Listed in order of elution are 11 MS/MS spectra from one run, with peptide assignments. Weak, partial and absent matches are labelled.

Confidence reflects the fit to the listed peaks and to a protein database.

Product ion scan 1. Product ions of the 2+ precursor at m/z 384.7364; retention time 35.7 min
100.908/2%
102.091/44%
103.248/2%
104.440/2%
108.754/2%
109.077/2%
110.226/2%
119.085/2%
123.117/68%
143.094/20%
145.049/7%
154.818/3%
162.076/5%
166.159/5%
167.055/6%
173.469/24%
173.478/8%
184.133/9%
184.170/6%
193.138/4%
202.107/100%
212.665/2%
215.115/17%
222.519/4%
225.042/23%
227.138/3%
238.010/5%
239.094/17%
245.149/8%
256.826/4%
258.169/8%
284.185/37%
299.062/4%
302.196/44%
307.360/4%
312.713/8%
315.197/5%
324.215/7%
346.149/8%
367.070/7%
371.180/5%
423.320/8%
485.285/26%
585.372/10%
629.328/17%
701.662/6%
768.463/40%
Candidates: unknown

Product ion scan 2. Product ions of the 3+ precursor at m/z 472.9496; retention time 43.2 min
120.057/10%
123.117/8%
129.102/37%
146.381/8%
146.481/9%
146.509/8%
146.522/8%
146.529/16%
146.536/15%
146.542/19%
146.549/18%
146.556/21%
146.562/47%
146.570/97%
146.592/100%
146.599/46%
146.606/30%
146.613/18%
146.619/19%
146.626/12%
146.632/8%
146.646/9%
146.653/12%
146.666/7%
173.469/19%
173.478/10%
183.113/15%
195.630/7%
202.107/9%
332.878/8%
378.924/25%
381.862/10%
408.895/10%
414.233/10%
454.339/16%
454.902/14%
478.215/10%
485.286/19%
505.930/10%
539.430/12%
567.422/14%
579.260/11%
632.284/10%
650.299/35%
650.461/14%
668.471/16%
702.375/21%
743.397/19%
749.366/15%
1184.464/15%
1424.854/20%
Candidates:
* KLLVITVATKESD: good, 90%
Modified residues: none
Explained intensity: 16%
Order not fixed by the main ion series: K1-V4, K10-D13
Annotation:
mz,ion
478.215,y4
579.260,y5
650.299,y6
749.366,y7
454.339,b4
567.422,b5
668.471,b6
632.284,y6-18
650.461,b6-18
539.430,a5

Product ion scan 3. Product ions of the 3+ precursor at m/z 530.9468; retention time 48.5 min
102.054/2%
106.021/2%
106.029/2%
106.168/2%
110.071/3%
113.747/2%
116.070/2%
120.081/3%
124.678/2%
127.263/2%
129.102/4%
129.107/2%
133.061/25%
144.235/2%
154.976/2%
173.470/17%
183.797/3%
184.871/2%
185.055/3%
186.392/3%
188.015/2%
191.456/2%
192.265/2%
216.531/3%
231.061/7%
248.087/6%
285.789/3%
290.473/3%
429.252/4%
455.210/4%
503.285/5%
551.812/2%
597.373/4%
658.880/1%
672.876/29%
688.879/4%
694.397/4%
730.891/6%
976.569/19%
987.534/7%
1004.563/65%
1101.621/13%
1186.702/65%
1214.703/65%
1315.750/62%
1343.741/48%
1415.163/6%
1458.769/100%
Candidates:
* SSRGTRLVFPLEDN: good, 90%
Modified residues: none
Explained intensity: 79%
Order not fixed by the main ion series: S1-V8
Annotation:
mz,ion
133.061,y1
248.087,y2
429.252,b8^2
1004.563,b9
1101.621,b10
1214.703,b11
1343.741,b12
1458.769,b13
231.061,y2-17
987.534,b9-17
976.569,a9
1186.702,a11
1315.750,a12
455.210,int PLED
102.054,immonium E
120.081,immonium F

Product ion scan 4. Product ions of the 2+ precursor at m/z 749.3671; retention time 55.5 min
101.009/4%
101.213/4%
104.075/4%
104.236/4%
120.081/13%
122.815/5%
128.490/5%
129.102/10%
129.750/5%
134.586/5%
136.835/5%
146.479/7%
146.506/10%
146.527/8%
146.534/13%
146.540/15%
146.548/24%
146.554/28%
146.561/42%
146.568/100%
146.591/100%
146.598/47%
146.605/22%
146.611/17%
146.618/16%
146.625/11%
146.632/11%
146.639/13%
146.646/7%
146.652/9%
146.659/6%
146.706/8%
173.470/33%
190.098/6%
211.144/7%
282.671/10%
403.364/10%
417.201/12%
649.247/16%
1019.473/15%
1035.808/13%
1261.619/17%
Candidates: unassigned

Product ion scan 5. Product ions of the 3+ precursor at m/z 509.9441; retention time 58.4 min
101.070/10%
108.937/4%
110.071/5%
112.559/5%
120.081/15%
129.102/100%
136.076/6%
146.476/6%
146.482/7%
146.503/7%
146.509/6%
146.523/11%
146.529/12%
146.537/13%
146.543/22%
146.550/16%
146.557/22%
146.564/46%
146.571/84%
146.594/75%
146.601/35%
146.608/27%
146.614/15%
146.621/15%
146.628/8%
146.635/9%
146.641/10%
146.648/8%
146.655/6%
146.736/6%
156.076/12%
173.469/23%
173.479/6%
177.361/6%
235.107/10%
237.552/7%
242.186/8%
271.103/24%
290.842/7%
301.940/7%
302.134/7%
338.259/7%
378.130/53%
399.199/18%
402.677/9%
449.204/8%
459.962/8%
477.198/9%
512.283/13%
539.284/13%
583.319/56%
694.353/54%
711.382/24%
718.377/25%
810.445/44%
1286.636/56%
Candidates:
* IKFDDVVQAIKDH: firm, 99%
Modified residues: none
Explained intensity: 38%
Order not fixed by the main ion series: I1-K2, F3-V6
Annotation:
mz,ion
156.076,y1
271.103,y2
399.199,y3
512.283,y4
583.319,y5
711.382,y6
810.445,y7
1286.636,y11
242.186,b2
718.377,b6
694.353,y6-17
378.130,int FDD
477.198,int FDDV
101.070,immonium Q
110.071,immonium H
120.081,immonium F

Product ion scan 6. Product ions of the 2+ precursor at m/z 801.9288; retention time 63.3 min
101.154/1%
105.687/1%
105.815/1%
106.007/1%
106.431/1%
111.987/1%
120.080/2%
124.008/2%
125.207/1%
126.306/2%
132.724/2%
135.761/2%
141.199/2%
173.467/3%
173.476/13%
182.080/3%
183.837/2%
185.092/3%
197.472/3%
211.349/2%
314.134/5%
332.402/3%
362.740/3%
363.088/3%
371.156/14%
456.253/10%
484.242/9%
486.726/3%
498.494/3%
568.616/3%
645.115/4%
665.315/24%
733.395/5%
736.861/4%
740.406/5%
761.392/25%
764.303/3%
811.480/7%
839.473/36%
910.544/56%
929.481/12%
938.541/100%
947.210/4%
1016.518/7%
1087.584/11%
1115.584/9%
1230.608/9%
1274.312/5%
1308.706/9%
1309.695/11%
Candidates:
* LRDNQLVVPSEGLY: good, 90%
Modified residues: none
Explained intensity: 58%
Order not fixed by the main ion series: L1-L6, P9-L13
Annotation:
mz,ion
182.080,y1
665.315,y6
740.406,b6
839.473,b7
938.541,b8
811.480,a7
910.544,a8
185.092,int PS
314.134,int PSE
371.156,int PSEG
484.242,int PSEGL

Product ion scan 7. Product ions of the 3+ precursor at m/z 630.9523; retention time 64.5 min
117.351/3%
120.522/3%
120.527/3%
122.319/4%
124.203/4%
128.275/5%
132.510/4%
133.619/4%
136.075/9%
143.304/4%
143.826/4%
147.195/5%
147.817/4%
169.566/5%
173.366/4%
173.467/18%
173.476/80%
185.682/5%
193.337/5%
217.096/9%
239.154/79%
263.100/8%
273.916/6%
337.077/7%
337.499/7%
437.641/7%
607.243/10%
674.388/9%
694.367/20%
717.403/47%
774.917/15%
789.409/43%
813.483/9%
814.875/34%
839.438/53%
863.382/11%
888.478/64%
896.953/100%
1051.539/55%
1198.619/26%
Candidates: unidentified

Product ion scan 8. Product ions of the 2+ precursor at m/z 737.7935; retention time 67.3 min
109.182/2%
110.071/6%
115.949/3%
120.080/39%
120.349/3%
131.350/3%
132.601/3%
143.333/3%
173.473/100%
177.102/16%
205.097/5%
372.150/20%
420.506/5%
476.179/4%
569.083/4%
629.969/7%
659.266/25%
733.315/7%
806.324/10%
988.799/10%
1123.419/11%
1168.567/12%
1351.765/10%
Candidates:
* GFFDDSFSEAHSE: good, 90%
Modified residues: none
Explained intensity: 43%
Order not fixed by the main ion series: G1-F2, D4-S6, S8-A10, H11-E13
Annotation:
mz,ion
372.150,y3
659.266,y6
806.324,y7
1123.419,y10
205.097,b2
177.102,a2
110.071,immonium H
120.080,immonium F

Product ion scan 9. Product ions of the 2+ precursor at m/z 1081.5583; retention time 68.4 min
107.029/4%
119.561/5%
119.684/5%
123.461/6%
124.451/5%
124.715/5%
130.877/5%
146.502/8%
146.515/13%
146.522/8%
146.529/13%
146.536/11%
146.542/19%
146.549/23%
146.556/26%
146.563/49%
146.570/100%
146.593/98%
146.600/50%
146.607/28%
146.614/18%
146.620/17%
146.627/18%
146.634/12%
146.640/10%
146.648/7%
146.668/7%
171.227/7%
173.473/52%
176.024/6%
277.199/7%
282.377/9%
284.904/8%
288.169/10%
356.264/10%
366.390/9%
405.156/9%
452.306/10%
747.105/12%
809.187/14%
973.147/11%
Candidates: no peptide assigned

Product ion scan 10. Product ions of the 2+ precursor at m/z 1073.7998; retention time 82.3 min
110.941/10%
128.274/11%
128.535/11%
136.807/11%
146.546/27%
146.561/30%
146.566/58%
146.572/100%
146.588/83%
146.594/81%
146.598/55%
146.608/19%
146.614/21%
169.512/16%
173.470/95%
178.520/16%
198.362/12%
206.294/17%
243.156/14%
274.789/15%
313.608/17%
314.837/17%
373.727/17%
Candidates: unassigned

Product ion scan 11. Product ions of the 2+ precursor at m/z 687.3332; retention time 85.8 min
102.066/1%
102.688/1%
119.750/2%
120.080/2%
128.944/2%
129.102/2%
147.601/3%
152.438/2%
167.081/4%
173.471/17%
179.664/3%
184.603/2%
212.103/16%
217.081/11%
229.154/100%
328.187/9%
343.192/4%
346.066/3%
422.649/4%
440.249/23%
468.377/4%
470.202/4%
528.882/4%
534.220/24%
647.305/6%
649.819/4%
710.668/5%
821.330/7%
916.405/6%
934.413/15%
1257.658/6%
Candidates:
* TDAPSFSDIPNPI: good, 90%
Modified residues: none
Explained intensity: 71%
Order not fixed by the main ion series: T1-D2, A3-D8, P10-N11, P12-I13
Annotation:
mz,ion
229.154,y2
440.249,y4
217.081,b2
821.330,b8
934.413,b9
916.405,b9-18
212.103,int PN
534.220,int PSFSD
647.305,int PSFSDI
120.080,immonium F

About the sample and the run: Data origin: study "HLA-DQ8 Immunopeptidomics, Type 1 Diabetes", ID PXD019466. The sample material stems from Homo sapiens. Cells lysed, HLA-DQ purified with anti-DQ antibody (SPV-L3), peptides eluted with acetic acid, RP-HPLC fractionated, concatenated fractions analysed by nanoLC on Orbitrap Fusion, data-dependent acquisition. Conditions of this sample: material: B lymphoblastoid cells (EBV-transformed), HLA-DQ8 immunopurified peptides; extract: anti-HLA-DQ immunoaffinity, acid elution. Which protease was used? None; the peptides were measured undigested. Source instrument: Orbitrap Fusion.